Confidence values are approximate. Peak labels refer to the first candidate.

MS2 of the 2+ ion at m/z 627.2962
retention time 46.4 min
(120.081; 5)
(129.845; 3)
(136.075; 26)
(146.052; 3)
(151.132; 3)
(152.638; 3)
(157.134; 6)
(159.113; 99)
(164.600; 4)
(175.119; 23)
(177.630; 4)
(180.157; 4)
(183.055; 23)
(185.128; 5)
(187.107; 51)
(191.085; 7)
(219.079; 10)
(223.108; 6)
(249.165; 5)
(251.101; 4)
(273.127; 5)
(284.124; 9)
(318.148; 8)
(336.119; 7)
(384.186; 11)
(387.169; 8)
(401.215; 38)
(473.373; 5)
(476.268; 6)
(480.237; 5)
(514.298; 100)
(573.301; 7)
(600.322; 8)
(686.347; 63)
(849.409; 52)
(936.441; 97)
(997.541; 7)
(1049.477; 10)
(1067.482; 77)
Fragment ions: 175.119 y1, 401.215 y3, 514.298 y4, 686.347 y6, 849.409 y7, 936.441 y8, 1067.482 y9, 187.107 b2, 318.148 b3, 384.186 y3-NH3, 1049.477 y9-H2O, 387.169 b4-H2O, 159.113 a2, 191.085 internal MS-CO, 219.079 internal MS, 223.108 internal SY-CO, 251.101 internal SY, 336.119 internal YGD, 136.075 immonium Y
Call: SVMSYGDIPER 0.99
Formula: C53H84N14O19S; Calculated monoisotopic mass: 1252.5758 Da; Precursor error: +1.6 ppm; Share of listed intensity explained: 85%; Bond coverage: 7 of 10; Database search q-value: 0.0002; Protein: Uptake hydrogenase large subunit (THSYN_28235, A0A2K8UFX1); Location: 298-308; Protein's organism: Candidatus Thiodictyon; Measured neutral mass: 1252.578 Da; Residues the ladder does not order: S1-V2, G6-D7, P9-E10

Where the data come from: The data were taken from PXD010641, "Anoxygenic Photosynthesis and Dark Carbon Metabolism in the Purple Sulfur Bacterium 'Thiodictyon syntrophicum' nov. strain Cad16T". Biological source: Candidatus Thiodictyon syntrophicum str. Cad16. Conditions of this sample: strain: Cad16T; genome: GCA_002813775.1; material: cells from in situ dialysis bag culture; medium: autotrophic Pfennig's medium II; setting: Lake Cadagno chemocline, in situ. Proteins were subjected to digestion with trypsin. Acquired on Q Exactive with HCD.